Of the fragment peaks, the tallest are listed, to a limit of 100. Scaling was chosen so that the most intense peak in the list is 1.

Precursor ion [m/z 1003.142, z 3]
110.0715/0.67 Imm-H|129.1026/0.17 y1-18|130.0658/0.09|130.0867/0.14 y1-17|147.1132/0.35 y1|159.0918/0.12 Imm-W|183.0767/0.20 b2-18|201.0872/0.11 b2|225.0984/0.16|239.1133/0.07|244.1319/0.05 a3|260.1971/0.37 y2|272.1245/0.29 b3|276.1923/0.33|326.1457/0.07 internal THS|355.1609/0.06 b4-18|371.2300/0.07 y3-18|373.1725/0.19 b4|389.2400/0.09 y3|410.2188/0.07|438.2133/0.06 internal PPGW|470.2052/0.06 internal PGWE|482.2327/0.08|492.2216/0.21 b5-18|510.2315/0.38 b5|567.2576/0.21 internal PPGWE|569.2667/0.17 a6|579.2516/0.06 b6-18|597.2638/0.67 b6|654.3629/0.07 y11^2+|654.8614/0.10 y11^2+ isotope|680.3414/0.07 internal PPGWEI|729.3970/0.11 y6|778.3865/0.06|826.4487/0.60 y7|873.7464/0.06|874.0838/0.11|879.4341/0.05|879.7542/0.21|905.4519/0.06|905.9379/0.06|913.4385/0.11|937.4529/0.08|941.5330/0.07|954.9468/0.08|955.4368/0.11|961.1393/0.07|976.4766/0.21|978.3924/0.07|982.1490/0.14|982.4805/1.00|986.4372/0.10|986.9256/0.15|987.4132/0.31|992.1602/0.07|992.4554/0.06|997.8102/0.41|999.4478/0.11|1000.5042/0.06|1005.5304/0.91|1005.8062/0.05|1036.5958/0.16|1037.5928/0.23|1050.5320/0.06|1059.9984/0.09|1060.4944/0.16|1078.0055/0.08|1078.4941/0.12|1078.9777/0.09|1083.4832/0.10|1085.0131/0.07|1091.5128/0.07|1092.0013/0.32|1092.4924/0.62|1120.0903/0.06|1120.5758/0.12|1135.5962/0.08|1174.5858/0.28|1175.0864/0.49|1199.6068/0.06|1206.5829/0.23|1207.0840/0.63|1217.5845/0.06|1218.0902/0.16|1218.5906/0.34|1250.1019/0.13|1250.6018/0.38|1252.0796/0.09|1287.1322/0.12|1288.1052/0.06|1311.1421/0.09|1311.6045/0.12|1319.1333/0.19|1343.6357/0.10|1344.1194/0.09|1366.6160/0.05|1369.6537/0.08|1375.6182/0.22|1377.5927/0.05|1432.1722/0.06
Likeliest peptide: (ac)-SAATHSPMM(ox)QVASGNGDRDPLPPGWEIK
How sure: 20%
Lower-ranked matches: (ac)-SAATHSPM(ox)MQVASGNGDRDPLPPGWEIK [20%]
These differ only in where the modification sits.
Measured neutral mass: 3006.404 Da

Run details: The sample analysed here came from Homo sapiens. Conditions of this sample: strain: HEK293; material: cells; genotype: BAG3-FLAG + CaMKIIδ(D-S)-Myc overexpression; extract: anti-FLAG immunoprecipitate, BAG3 gel band, trypsin digest. Digest: trypsin. Acquired on Q Exactive with HCD.